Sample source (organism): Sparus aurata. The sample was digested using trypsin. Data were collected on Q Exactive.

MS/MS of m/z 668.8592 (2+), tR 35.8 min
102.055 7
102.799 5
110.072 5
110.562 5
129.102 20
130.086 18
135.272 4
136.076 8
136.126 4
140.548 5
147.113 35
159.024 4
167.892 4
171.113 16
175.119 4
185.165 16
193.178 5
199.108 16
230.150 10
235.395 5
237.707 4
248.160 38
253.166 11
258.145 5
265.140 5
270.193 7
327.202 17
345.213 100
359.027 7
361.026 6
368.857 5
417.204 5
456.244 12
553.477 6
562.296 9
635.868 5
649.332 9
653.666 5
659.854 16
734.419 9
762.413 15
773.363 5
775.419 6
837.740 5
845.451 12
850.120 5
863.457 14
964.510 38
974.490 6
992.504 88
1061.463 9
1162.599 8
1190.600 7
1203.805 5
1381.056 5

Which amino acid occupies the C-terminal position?
Lysine (K).

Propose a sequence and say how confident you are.
IRYESLTEPTK
Confidence in the match: almost certain
Could also be: none

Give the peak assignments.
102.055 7 immonium E
102.799 5 none
110.072 5 none
110.562 5 none
129.102 20 y1-H2O
130.086 18 y1-NH3
135.272 4 none
136.076 8 immonium Y
136.126 4 none
140.548 5 none
147.113 35 y1
159.024 4 none
167.892 4 none
171.113 16 int PT-CO
175.119 4 none
185.165 16 none
193.178 5 none
199.108 16 int PT
230.150 10 y2-H2O
235.395 5 none
237.707 4 none
248.160 38 y2
253.166 11 b2-NH3
258.145 5 none
265.140 5 none
270.193 7 b2
327.202 17 y3-H2O
345.213 100 y3
359.027 7 none
361.026 6 none
368.857 5 none
417.204 5 none
456.244 12 y4-H2O
553.477 6 none
562.296 9 b4
635.868 5 none
649.332 9 b5
653.666 5 none
659.854 16 precursor-H2O²⁺
734.419 9 a6
762.413 15 b6
773.363 5 none
775.419 6 y7
837.740 5 none
845.451 12 b7-H2O
850.120 5 none
863.457 14 b7
964.510 38 a8
974.490 6 b8-H2O
992.504 88 b8
1061.463 9 none
1162.599 8 none
1190.600 7 b10
1203.805 5 none
1381.056 5 none

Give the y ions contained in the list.
y1, y2, y3 and y7.

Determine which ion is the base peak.
m/z: 345.213 | Ion: y3 | Description: the last 3 residues (PTK), charge 1+

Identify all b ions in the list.
b2, b4, b5, b6, b7, b8 and b10.